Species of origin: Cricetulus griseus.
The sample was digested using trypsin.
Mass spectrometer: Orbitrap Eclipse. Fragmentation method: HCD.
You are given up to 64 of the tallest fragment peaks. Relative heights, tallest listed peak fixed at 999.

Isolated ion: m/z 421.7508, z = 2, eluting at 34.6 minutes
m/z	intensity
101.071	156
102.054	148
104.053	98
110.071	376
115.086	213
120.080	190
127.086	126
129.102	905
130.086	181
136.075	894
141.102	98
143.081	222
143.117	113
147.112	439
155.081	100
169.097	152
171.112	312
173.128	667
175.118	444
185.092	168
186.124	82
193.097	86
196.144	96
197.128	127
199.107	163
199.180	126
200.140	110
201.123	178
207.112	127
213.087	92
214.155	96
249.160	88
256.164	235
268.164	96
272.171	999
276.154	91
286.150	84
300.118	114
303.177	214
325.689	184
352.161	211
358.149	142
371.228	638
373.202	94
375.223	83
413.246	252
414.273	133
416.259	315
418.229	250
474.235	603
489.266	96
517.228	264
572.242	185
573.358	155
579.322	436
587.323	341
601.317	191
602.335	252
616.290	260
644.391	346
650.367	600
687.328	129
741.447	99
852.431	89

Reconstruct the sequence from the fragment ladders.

The precursor is at m/z 421.7508, its charge is 2+, and its neutral mass is 841.487 Da.

y-ion ladder, read starting at the C-terminus, from H2O plus a proton (19.018):
y1 147.112: +128.094 = K
y2 276.154: +129.042 = E
y3 375.223: +99.069 = V
y5 573.358: +198.135 = a mass that would fit V + V
y6 644.391: +71.033 = A
y7 741.447: +97.056 = P
Difference between MH+ and the last y ion: 101.05 = T

The steps fix TPA<198.135>VEK, where a mass stands for residues that they leave open.

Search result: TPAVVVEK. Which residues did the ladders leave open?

198.135 = VV (calculated 198.137)
Its calculated mass is 841.491 Da, and the precursor gives 841.487.

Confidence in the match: 0.99
Interpreted peaks:
147.112: y1
276.154: y2
375.223: y3
573.358: y5
644.391: y6
741.447: y7
371.228: y7^2
199.107: b2
129.102: y1-H2O
130.086: y1-NH3
171.112: a2
102.054: Imm-E
Probably co-isolated: KGESDVAYIQR/3 at m/z 422.55, with y1 175.118, b2 186.124, y2 303.177, y3 416.259, y4 579.322, b6 616.290, b7 687.328